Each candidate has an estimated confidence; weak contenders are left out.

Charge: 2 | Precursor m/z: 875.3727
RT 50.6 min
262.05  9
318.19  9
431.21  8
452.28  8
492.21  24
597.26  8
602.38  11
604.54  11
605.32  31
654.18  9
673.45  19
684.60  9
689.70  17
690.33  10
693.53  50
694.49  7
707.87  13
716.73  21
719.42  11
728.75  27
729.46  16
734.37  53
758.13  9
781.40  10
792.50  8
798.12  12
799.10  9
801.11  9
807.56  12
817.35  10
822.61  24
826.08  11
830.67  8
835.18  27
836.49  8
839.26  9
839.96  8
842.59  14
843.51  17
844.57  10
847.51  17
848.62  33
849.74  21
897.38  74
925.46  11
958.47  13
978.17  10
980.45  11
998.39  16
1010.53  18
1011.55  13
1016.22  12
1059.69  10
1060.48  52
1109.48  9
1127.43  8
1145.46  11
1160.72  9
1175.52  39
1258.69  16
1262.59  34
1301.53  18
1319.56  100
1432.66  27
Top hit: STELGSDYYELS(fo)DSR
How sure: 0.75
Close rivals: STELGSDYYELSDS(fo)R (confidence 0.10)
Protein: Microtubule-associated protein 2 (Map2, P20357)
Residues: 583-597
Observed mass: 1748.731 Da
What each peak is (best match):
262.05	y2
318.19	b3
431.21	b4
492.21	y4
605.32	y5
690.33	b7
734.37	y6
781.40	y13 2+
897.38	y7
998.39	b9-H2O
1060.48	y8
1127.43	b10-H2O
1145.46	b10
1175.52	y9
1258.69	b11
1262.59	y10
1301.53	y11-H2O
1319.56	y11
1432.66	y12

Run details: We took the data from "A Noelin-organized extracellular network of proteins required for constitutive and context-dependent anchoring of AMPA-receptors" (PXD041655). Species in the dataset: Mus musculus and Rattus norvegicus. Experimental condition: method: Orbitrap Elite, nanoLC-MS/MS, CID top-10, positive; genotype: wild type; treatment: affinity purification with anti-GluA1-4 antibody mix. Proteins were subjected to digestion with trypsin. For these spectra the fragmentation method was CID. Expect fragment mass errors of up to 0.5 m/z.